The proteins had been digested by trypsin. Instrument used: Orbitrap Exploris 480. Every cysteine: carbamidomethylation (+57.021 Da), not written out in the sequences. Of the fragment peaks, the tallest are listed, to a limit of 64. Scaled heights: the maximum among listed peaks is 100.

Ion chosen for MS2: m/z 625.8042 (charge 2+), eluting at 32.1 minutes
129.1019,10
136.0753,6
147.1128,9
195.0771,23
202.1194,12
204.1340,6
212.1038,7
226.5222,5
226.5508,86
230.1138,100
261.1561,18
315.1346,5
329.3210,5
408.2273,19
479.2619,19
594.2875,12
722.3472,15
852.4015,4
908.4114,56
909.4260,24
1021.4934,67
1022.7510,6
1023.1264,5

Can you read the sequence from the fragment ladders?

Neutral precursor mass: 1249.594 Da, from m/z 625.8042 at charge 2+.

In the y series, reading runs from the C-terminus and begins at water plus a proton (19.018):
y1 147.1128: +128.0950 = K
y2 204.1340: +57.0212 = G
y3 261.1561: +57.0221 = G
y4 408.2273: +147.0712 = F
y5 479.2619: +71.0346 = A
y6 594.2875: +115.0256 = D
y7 722.3472: +128.0597 = Q
y 908.4114: +186.0642 = maybe W, or A + D, or E + G; order not shown
y 1021.4934: +113.0820 = L/I
Last y ion to whole peptide (MH+): 229.11 = maybe Q + T; order not shown

Sequence with mass gaps: {229.11}L{186.0642}QDAFGGK. L stands for leucine or isoleucine, which have the same mass.

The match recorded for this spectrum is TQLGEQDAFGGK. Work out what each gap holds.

The gap of 229.11 is TQ, calculated 229.106.
The gap of 186.0642 is GE, calculated 186.064.
The whole peptide comes to 1249.594 Da, against 1249.594 measured.

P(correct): 99%
Annotation: 129.1019 is y1-H2O; 147.1128 is y1; 202.1194 is a2; 204.1340 is y2; 212.1038 is b2-H2O; 230.1138 is b2; 261.1561 is y3; 408.2273 is y4; 479.2619 is y5; 594.2875 is y6; 722.3472 is y7; 908.4114 is y9; 1021.4934 is y10